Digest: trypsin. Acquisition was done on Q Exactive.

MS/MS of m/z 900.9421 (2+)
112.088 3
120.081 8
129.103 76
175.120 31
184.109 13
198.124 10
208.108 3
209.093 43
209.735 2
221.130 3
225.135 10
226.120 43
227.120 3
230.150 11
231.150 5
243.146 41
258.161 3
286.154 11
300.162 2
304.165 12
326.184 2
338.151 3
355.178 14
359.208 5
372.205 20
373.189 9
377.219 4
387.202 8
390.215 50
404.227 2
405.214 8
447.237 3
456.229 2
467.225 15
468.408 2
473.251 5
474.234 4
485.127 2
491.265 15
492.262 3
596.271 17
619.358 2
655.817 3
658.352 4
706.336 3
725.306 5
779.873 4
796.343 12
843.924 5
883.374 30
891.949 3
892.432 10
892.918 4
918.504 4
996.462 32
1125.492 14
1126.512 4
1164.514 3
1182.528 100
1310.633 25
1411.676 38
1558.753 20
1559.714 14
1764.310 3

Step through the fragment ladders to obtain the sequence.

With a charge of 2+, the precursor at m/z 900.9421 amounts to 1799.870 Da as a neutral molecule.

y-ion ladder, read starting at the C-terminus, from H2O plus a proton (19.018):
y1 175.120: +156.102 = R
y2 304.165: +129.045 = E
y3 467.225: +163.060 = Y
y4 596.271: +129.046 = E
y5 725.306: +129.035 = E
y6 796.343: +71.037 = A
y7 883.374: +87.031 = S
y8 996.462: +113.088 = L/I
y9 1125.492: +129.030 = E
y10 1182.528: +57.036 = G
y11 1310.633: +128.105 = K
y12 1411.676: +101.043 = T
y13 1558.753: +147.077 = F
MH+ exceeds the last y ion by 242.12, corresponding to a gap, perhaps E + L/I, or K + N

Beginning at a proton (1.007), read the b ions from the N-terminus:
b2 243.146: +242.139 = a gap, perhaps E + L/I, or K + N
b3 390.215: +147.069 = F
b4 491.265: +101.050 = T
b5 619.358: +128.093 = K
b? 918.504: +299.146 = a gap, perhaps L/I + W

Partial sequence: <242.139>FTKGELSAEEYER. L = Leu or Ile.

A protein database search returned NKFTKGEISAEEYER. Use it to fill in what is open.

- NK: calculated 242.138, observed 242.139
The whole peptide comes to 1799.869 Da, against 1799.870 measured.

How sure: 99%
Peak identities:
1182.528	y10+
390.215	b3+
226.120	b2-NH3+
243.146	b2+
1411.676	y12+
996.462	y8+
175.120	y1+
883.374	y7+
1310.633	y11+
372.205	b3-H2O+
1558.753	y13+
596.271	y4+
491.265	b4+
467.225	y3+
1125.492	y9+
304.165	y2+
796.343	y6+
286.154	y2-H2O+
230.150	int. TK
225.135	b2-H2O+
892.432	parent-NH3++
373.189	b3-NH3+
120.081	F immonium
473.251	b4-H2O+
725.306	y5+
843.924	y14++
359.208	int. KFT-H2O
918.504	b8+
377.219	int. KFT
474.234	b4-NH3+
779.873	y13++
891.949	parent-H2O++
655.817	y11++
112.088	R-NH3 immonium
706.336	y12++
1164.514	y10-H2O+
619.358	b5+